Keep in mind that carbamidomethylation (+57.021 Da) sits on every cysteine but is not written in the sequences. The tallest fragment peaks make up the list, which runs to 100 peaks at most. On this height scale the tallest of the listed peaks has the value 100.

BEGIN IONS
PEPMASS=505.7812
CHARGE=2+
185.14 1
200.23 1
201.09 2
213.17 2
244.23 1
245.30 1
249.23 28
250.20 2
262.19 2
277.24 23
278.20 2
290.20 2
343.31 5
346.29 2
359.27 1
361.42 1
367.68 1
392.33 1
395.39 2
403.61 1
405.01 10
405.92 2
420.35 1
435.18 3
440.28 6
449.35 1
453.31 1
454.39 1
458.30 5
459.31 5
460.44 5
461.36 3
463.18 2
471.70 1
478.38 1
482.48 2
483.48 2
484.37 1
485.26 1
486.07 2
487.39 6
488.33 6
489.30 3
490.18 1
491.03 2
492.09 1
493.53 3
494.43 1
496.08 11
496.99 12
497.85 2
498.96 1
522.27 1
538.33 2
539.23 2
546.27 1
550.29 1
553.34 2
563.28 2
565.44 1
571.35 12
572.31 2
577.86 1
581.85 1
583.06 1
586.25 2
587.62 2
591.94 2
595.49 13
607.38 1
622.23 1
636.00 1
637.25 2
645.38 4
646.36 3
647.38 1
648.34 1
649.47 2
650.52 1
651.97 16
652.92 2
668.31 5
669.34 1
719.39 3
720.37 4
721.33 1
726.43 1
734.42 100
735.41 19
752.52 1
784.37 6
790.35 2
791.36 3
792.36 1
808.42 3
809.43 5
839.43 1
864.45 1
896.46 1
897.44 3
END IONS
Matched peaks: 734.42 y6 | 249.23 a2 | 277.24 b2 | 735.41 y6 isotope | 496.99 precursor-H2O 2+ | 571.35 y5 | 458.30 y4 | 668.31 b5 | 343.31 y3 | 897.44 y7 | 572.31 y5 isotope | 669.34 b5 isotope
Best hit: LYYIDPVK (99%)
Modifications: none; Formula: C50H75N9O13; Mass error: -0.6 ppm; Intensity explained: 49%; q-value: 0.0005; Order not fixed by the main ion series: P6-K8

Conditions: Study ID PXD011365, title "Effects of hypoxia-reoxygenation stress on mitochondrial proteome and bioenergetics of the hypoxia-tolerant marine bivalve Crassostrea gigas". The sample material stems from Magallana gigas. Conditions of this sample: material: gill mitochondria; extract: phosphoprotein-enriched mitochondrial proteins. Proteolysis: trypsin. Expect fragment mass errors of up to 0.5 m/z.